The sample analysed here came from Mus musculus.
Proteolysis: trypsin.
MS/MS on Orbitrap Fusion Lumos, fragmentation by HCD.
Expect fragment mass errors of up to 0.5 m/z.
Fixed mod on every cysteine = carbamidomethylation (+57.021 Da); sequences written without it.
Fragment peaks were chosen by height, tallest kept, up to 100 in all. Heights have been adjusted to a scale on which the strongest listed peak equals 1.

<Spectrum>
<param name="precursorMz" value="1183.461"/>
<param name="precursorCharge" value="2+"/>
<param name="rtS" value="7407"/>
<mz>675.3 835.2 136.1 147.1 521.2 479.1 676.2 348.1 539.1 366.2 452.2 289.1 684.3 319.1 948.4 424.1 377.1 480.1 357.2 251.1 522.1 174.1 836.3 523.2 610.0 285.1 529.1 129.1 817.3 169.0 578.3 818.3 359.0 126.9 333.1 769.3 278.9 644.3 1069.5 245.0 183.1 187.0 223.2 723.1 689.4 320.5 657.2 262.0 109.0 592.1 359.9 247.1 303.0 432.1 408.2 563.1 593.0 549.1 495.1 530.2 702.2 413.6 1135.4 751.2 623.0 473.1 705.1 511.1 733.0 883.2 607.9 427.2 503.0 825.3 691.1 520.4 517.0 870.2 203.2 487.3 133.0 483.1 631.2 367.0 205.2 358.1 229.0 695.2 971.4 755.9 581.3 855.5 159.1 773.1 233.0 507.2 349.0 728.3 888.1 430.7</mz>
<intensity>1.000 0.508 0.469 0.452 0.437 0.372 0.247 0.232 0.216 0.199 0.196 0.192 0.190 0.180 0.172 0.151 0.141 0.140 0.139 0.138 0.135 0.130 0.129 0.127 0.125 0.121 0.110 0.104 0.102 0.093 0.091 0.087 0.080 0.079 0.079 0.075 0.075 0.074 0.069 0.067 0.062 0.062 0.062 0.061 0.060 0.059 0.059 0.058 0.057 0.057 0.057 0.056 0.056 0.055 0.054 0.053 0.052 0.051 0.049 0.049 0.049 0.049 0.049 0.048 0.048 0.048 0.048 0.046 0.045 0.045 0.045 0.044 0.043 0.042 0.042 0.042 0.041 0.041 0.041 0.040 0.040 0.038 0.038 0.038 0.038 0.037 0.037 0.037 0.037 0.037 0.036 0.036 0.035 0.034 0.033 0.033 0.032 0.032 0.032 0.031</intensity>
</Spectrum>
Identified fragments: y(1) +K = 147.1, y(3) +GD = 319.1, y(4) +C = 479.1, y(5) +V = 578.3, y(6) +P = 675.3, y(7) +C = 835.2, y(8) +L = 948.4, b(1) +[+42.0106]-M = 174.1, b(2) +D = 289.1, b(3) +Y = 452.2, b(4) +S = 539.1, b(5) +Y = 702.2, y(1)-H2O = 129.1, b(4)-H2O = 521.2, b(5)-H2O = 684.3, a(3) = 424.1, a(4) = 511.1, b(6) or y(7)-H2O = 817.3, Imm-Y = 136.1, y(4) 13C = 480.1, b(4)-H2O 13C = 522.1, y(6) 13C = 676.2, y(7) 13C = 836.3
Leading candidate: [+42.0106]-MDYSYDEDLDELCPVCGDK (99%)
PTMs: acetylation on the N-terminus | Formula: C98H144N22O40S3 | Precursor neutral mass: 2364.907 Da